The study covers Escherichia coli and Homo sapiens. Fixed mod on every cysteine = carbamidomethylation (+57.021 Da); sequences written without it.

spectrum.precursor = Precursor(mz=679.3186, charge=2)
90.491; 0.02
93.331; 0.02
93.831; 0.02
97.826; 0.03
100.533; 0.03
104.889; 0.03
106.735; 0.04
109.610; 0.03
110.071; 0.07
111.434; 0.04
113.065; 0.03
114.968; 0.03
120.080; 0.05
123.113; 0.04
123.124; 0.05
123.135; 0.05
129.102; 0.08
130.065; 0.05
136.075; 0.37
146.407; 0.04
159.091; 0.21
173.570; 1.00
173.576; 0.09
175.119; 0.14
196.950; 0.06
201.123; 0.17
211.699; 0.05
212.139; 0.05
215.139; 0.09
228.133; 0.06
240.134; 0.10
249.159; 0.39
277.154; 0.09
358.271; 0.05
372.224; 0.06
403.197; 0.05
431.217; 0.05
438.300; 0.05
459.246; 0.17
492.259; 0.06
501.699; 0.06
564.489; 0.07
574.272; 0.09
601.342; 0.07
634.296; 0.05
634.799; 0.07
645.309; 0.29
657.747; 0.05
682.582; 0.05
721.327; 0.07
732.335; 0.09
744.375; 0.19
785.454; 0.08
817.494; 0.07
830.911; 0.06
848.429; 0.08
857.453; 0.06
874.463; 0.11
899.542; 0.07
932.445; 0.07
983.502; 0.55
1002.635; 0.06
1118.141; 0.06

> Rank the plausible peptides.
YIGS[Phospho]LVADFHR - 99%

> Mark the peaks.
y1 = 175.119; y3 = 459.246; y4 = 574.272; y5 = 645.309; y6 = 744.375; y7 = 857.453; b2 = 277.154; y9-H3PO4 = 983.502; y9-H3PO4(2+) = 492.259; b4-H3PO4 = 403.197; a2 = 249.159; immonium H = 110.071; immonium F = 120.080; immonium Y = 136.075

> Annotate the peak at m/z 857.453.
m/z: 857.453 | Ion: y7 | Description: the last 7 residues (LVADFHR), charge 1+

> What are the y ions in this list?
y1, y3, y4, y5, y6 and y7.

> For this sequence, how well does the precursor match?
Error -0.1 ppm vs. calculated m/z 679.3187.

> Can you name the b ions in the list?
b2.